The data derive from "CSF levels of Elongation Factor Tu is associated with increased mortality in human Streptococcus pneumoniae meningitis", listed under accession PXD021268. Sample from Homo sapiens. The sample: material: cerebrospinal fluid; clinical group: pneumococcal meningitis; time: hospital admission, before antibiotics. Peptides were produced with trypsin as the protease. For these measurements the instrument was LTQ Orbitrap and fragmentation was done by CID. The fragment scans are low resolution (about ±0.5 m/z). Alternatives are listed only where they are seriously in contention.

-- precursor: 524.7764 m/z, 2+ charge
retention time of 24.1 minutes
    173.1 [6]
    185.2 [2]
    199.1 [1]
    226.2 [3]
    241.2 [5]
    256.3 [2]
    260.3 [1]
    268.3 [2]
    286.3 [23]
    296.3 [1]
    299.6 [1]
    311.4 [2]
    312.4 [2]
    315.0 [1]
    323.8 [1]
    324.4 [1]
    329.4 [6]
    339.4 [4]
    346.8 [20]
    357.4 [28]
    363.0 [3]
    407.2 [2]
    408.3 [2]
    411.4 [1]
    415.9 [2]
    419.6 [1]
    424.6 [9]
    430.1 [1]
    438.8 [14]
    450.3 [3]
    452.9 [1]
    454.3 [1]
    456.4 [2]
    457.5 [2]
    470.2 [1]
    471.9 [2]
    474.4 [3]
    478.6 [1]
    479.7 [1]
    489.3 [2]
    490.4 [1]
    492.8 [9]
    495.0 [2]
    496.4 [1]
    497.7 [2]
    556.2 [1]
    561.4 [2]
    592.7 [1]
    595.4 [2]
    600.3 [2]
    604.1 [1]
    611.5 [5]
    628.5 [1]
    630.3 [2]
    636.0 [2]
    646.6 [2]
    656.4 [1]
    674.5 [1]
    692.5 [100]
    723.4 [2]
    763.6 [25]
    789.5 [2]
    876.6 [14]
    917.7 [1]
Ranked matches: {"ENLLD[Carbamidomethyl]FIK": "80%", "something unlisted": "20%"}
Fragment ions: y5 = 692.5, b3 = 357.4, y5 2+ = 346.8, a3 = 329.4, b3-H2O = 339.4, b2-H2O = 226.2, y3 = 407.2, b6 = 789.5, y4-H2O = 561.4